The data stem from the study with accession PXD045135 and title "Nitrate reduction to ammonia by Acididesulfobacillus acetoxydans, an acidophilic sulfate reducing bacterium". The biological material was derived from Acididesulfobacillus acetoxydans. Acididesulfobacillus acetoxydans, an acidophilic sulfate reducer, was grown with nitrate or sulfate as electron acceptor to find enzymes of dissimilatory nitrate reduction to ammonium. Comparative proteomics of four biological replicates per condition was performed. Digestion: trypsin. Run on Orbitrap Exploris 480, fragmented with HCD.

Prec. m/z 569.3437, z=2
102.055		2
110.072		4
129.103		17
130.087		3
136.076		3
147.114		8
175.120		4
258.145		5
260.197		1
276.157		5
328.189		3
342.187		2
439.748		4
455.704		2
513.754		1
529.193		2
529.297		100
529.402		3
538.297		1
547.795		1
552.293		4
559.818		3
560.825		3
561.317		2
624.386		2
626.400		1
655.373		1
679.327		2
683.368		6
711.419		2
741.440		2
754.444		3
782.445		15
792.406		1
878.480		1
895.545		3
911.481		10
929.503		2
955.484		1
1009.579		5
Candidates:
1. KNIASGVAHIK: 0.99
Molecular formula: C50H88N16O14; Calculated mass: 1136.6666 Da; Mass error: +5.5 ppm; Explained intensity: 29%; Bond coverage: 8 of 10; From protein: Small ribosomal subunit protein uS11 (rpsK, A0A8S0XAN7); Protein positions: 14-24; Species: Acididesulfobacillus acetoxydans; Observed mass: 1136.673 Da
Ions assigned:
102.055		2 ?
110.072		4 imm H
129.103		17 y1-H2O
130.087		3 y1-NH3
136.076		3 ?
147.114		8 y1
175.120		4 ?
258.145		5 ?
260.197		1 y2
276.157		5 ?
328.189		3 ?
342.187		2 ?
439.748		4 b9^2+
455.704		2 ?
513.754		1 ?
529.193		2 ?
529.297		100 ?
529.402		3 ?
538.297		1 ?
547.795		1 ?
552.293		4 ?
559.818		3 ?
560.825		3 p-NH3^2+
561.317		2 ?
624.386		2 y6
626.400		1 ?
655.373		1 ?
679.327		2 ?
683.368		6 ?
711.419		2 y7
741.440		2 b8
754.444		3 ?
782.445		15 y8
792.406		1 ?
878.480		1 b9
895.545		3 y9
911.481		10 ?
929.503		2 ?
955.484		1 ?
1009.579		5 y10